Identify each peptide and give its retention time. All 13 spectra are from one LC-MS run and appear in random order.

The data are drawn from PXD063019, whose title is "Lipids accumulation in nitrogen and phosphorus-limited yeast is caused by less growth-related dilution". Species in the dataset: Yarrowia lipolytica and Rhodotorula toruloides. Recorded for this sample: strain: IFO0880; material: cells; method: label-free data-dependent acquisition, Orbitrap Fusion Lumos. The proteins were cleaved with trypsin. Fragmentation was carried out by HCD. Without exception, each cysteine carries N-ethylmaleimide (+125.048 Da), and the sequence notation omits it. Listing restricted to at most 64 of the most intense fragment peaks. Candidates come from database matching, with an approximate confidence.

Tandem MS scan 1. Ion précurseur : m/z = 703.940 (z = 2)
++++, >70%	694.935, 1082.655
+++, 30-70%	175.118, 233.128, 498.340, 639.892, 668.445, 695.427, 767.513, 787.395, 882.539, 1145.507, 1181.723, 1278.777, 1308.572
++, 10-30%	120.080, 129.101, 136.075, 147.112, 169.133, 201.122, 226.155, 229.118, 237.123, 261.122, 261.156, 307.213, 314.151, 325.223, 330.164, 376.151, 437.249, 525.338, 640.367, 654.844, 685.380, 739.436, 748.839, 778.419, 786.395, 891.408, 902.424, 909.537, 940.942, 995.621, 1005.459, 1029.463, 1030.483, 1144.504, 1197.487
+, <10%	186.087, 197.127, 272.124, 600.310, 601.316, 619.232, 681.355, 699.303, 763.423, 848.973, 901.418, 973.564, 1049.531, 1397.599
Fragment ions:
175.12: y1
498.34: y4
668.45: y6
767.51: y7
882.54: y8
995.62: y9
1082.66: y10
1181.72: y11
1278.78: y12
639.89: y12++
226.16: b2
325.22: b3
525.34: b5
640.37: b6
739.44: b7
909.54: b9
307.21: b3-H2O
694.94: precursor-H2O++
695.43: precursor-NH3++
169.13: internal PV-CO
197.13: internal PV
201.12: internal SL
229.12: internal LD
272.12: internal DVG
Rank 1: KPVSLDVGIPLIR (99%)
RT (min): 73.0

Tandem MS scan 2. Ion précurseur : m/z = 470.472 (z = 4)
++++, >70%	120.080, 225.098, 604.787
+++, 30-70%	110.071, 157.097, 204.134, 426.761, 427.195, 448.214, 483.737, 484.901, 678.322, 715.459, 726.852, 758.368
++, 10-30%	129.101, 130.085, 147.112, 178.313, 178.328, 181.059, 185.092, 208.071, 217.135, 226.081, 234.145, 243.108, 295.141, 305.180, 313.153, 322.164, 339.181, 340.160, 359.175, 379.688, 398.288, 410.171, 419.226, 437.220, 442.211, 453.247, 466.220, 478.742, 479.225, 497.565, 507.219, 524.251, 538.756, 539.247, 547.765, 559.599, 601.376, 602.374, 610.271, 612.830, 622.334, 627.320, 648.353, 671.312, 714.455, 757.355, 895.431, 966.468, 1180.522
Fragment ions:
147.11: y1
234.15: y2
305.18: y3
419.23: y4
627.32: y6
758.37: y7
379.69: y7++
895.43: y8
448.21: y8++
966.47: y9
483.74: y9++
547.77: y10++
604.79: y11++
678.32: y12++
726.85: y13++
484.90: y13+++
185.09: b2
313.15: b3
427.20: b4
524.25: b5
671.31: b6
129.10: y1-H2O
130.09: y1-NH3
539.25: y5-NH3
538.76: y10-H2O++
295.14: b3-H2O
410.17: b4-NH3
507.22: b5-NH3
157.10: a2
466.22: precursor-NH3++++
243.11: internal QN
359.18: internal NPF
437.22: internal PQNP
110.07: immonium H
120.08: immonium F
Rank 1: SPQNPFNQAHMAHNASK (98%)
RT (min): 27.7

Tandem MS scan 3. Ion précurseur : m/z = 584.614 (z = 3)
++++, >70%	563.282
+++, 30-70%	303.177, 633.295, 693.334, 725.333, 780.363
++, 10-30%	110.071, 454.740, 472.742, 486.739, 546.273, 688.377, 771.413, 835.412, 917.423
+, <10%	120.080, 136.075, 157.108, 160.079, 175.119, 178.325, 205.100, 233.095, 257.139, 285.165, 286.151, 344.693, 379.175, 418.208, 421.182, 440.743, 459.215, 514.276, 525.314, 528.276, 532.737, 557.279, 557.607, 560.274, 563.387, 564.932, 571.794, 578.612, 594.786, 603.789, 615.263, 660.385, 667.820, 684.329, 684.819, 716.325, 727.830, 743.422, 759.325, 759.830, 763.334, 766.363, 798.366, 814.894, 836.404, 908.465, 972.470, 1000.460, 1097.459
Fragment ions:
175.12: y1
303.18: y2
418.21: y3
633.30: y5
780.36: y6
917.42: y7
459.22: y7++
532.74: y8++
798.37: y13++
525.31: b5
688.38: b6
344.69: b6++
835.41: b7
972.47: b8
486.74: b8++
560.27: b9++
603.79: b10++
667.82: b11++
725.33: b12++
157.11: y1-H2O
285.17: y2-H2O
286.15: y2-NH3
763.33: y6-NH3
1000.46: y8-CH4SO
766.36: y13-CH4SO++
771.41: b7-CH4SO
594.79: b10-H2O++
716.33: b12-H2O++
660.39: a6
563.28: precursor-CH4SO+++
578.61: precursor-H2O+++
110.07: immonium H
120.08: immonium F
136.08: immonium Y
Rank 1: RPLSAYM[Oxidation]HFSQDQR (99%)
RT (min): 29.0

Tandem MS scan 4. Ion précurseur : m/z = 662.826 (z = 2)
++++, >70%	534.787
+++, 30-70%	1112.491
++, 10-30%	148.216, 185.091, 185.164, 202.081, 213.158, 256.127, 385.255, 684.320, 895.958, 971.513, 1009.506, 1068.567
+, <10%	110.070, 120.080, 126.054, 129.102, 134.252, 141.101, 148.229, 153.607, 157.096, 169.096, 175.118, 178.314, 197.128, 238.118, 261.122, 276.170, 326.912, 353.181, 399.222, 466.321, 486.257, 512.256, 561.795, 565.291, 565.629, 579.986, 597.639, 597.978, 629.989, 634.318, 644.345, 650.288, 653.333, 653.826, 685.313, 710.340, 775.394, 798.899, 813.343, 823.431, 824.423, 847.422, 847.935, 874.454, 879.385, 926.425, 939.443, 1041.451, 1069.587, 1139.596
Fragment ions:
650.29: y5
813.34: y6
926.43: y7
1041.45: y8
1112.49: y9
213.16: b2
399.22: b4
129.10: y1-H2O
185.16: a2
653.83: precursor-H2O++
Rank 1: LVADLYDEMQK (99%)
RT (min): 58.8

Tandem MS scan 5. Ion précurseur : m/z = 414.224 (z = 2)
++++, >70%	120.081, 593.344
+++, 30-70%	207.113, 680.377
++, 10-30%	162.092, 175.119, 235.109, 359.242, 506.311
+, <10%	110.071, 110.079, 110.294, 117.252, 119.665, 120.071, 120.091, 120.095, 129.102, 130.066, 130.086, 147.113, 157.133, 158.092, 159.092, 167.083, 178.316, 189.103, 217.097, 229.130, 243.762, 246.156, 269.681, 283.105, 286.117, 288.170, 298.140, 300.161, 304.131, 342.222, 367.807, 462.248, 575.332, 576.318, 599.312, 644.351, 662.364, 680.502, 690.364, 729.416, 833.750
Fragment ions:
175.12: y1
246.16: y2
359.24: y3
506.31: y4
593.34: y5
680.38: y6
235.11: b2
158.09: y1-NH3
229.13: y2-NH3
575.33: y5-H2O
576.32: y5-NH3
288.17: y5-H2O++
662.36: y6-H2O
217.10: b2-H2O
304.13: b3-H2O
207.11: a2
120.08: immonium F
Rank 1: FSSFLAR (99%)
RT (min): 48.5

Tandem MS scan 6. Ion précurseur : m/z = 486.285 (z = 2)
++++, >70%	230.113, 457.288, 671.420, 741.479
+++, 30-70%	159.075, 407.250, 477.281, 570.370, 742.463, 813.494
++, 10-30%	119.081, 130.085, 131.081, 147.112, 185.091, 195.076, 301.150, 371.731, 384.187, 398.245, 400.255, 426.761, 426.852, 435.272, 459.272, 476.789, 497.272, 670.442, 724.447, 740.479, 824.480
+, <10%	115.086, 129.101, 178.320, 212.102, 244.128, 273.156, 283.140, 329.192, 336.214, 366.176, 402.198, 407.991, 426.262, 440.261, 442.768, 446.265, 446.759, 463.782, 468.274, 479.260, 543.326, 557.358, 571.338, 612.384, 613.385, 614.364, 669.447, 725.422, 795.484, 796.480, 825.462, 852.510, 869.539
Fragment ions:
147.11: y1
457.29: y4
570.37: y5
671.42: y6
336.21: y6++
742.46: y7
371.73: y7++
813.49: y8
407.25: y8++
442.77: y9++
159.08: b2
230.11: b3
301.15: b4
402.20: b5
825.46: b9
129.10: y1-H2O
130.09: y1-NH3
440.26: y4-NH3
724.45: y7-H2O
725.42: y7-NH3
795.48: y8-H2O
398.25: y8-H2O++
212.10: b3-H2O
283.14: b4-H2O
384.19: b5-H2O
497.27: b6-H2O
131.08: a2
273.16: a4
477.28: precursor-H2O++
244.13: internal AAT
Rank 1: SAAATLPGRK (99%)
RT (min): 17.9

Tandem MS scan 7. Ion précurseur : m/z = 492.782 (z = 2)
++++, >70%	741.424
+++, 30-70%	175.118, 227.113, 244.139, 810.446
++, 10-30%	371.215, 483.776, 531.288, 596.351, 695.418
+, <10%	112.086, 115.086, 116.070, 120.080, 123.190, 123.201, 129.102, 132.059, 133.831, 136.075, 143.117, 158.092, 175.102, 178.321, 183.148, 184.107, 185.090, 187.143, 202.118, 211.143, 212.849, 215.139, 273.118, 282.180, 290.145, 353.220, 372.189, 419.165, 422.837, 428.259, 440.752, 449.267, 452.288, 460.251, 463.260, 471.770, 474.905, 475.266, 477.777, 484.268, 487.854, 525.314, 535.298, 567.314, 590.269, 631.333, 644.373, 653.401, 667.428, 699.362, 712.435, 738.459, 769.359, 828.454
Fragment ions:
175.12: y1
290.15: y2
460.25: y4
531.29: y5
644.37: y6
741.42: y7
371.22: y7++
449.27: y8++
244.14: b2
525.31: b5
596.35: b6
695.42: b7
810.45: b8
158.09: y1-NH3
273.12: y2-NH3
372.19: y3-NH3
440.75: y8-NH3++
227.11: b2-NH3
667.43: a7
483.78: precursor-H2O++
484.27: precursor-NH3++
183.15: internal PL-CO
211.14: internal PL
282.18: internal PLA
353.22: internal PLAA
452.29: internal PLAAV
567.31: internal PLAAVD
112.09: immonium R-NH3
Rank 1: SRPLAAVDR (99%)
RT (min): 21.6

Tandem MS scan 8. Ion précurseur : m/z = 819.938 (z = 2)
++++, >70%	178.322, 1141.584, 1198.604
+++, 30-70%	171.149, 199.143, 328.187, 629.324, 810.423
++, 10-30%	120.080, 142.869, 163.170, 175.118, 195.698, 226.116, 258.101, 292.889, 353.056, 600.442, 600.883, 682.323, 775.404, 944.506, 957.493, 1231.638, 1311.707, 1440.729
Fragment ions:
175.12: y1
629.32: y5
957.49: y8
1141.58: y10
1198.60: y11
1440.73: y13
199.14: b2
328.19: b3
171.15: a2
Rank 1: VVELGPSTNLPDELR (99%)
RT (min): 65.7

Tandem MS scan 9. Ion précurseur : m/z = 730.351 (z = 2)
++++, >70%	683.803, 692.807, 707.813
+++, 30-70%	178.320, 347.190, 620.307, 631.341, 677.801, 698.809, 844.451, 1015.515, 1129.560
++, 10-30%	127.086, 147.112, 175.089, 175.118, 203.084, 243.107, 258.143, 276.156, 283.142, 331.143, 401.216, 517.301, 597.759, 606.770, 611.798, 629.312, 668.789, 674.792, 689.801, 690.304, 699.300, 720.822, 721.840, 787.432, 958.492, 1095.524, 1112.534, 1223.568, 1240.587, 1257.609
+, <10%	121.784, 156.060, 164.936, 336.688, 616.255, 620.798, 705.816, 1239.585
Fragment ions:
147.11: y1
276.16: y2
347.19: y3
517.30: y5
631.34: y6
787.43: y8
844.45: y9
958.49: y10
1015.52: y11
1129.56: y12
1257.61: y13
629.31: y13++
203.08: b2
331.14: b3
616.26: b6
258.14: y2-H2O
1112.53: y12-NH3
1240.59: y13-NH3
620.31: y13-H2O++
620.80: y13-NH3++
175.09: a2
721.84: precursor-NH3++
243.11: internal QN
Rank 1: AMQNGNGGVNGLAEK (99%)
RT (min): 28.1

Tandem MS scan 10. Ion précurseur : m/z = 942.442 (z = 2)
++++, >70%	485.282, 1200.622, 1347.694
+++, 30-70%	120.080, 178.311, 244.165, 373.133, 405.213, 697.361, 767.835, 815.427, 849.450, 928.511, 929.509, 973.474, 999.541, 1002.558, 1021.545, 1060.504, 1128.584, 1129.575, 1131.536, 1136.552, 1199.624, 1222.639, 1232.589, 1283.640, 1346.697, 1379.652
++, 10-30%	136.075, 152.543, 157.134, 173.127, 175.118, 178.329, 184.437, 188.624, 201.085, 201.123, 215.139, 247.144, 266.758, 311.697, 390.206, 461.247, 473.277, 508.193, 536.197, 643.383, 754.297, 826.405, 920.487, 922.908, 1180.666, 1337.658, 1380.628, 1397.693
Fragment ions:
175.12: y1
390.21: y3
461.25: y4
849.45: y7
920.49: y8
1021.55: y9
1136.55: y10
1283.64: y11
1397.69: y12
1379.65: y12-H2O
1380.63: y12-NH3
215.14: a2
120.08: immonium F
Rank 1: ELDENFDTAFQLATNR (99%)
RT (min): 76.1

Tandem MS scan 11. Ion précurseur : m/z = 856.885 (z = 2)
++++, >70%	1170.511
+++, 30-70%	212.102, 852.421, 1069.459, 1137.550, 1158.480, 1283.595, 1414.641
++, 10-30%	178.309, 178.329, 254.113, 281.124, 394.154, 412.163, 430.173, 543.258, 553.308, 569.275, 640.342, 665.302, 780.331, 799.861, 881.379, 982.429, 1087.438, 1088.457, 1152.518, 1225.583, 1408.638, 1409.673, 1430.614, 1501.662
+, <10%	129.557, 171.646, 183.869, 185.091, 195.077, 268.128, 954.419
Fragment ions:
665.30: y6
780.33: y7
881.38: y8
982.43: y9
1069.46: y10
1170.51: y11
1283.60: y12
1414.64: y13
1501.66: y14
799.86: y15++
212.10: b2
430.17: b4
543.26: b5
195.08: b2-NH3
281.12: b3-H2O
412.16: b4-H2O
185.09: internal PS
Rank 1: NPSMITSTTDTSDSQK (99%)
RT (min): 31.0

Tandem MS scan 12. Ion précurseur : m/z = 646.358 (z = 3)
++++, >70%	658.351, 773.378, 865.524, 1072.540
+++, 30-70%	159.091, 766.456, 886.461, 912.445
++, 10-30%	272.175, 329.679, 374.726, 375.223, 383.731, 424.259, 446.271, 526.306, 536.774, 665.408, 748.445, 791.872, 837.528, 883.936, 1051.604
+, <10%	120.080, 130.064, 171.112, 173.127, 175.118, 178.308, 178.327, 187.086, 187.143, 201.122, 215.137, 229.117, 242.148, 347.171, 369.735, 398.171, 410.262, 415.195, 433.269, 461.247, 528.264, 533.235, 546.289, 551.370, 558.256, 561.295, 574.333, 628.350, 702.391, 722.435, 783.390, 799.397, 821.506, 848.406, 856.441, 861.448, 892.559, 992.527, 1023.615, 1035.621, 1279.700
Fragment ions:
175.12: y1
446.27: y4
561.30: y5
658.35: y6
329.68: y6++
773.38: y7
886.46: y8
1072.54: y9
536.77: y9++
551.37: b5
665.41: b6
766.46: b7
383.73: b7++
865.52: b8
433.27: b8++
1051.60: b9
526.31: b9++
528.26: y9-NH3++
748.45: b7-H2O
374.73: b7-H2O++
424.26: b8-H2O++
574.33: b10-NH3++
837.53: a8
1023.62: a9
173.13: internal TV-CO
201.12: internal TV
229.12: internal ID
415.20: internal WID
159.09: immonium W
Rank 1: IRLPANTVWIDPDALSR (99%)
RT (min): 76.5

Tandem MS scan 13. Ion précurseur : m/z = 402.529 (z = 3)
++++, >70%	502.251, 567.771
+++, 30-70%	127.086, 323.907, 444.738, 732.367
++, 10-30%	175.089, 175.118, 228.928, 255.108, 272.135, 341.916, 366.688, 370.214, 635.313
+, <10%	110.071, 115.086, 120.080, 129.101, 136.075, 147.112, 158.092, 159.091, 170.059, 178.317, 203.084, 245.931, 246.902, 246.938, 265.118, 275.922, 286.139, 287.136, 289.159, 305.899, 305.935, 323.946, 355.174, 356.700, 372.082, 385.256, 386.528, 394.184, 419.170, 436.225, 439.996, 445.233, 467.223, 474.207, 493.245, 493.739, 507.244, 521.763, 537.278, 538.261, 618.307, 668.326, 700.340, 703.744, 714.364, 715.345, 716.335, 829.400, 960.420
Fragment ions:
175.12: y1
467.22: y3
538.26: y4
635.31: y5
732.37: y6
366.69: y6++
444.74: y7++
502.25: y8++
567.77: y9++
203.08: b2
474.21: b4
286.14: b5++
158.09: y1-NH3
287.14: y2-NH3
714.36: y6-H2O
715.35: y6-NH3
436.23: y7-NH3++
493.25: y8-H2O++
493.74: y8-NH3++
175.09: a2
272.14: internal DR
136.08: immonium Y
Rank 1: AMDRPPAYER (99%)
RT (min): 22.6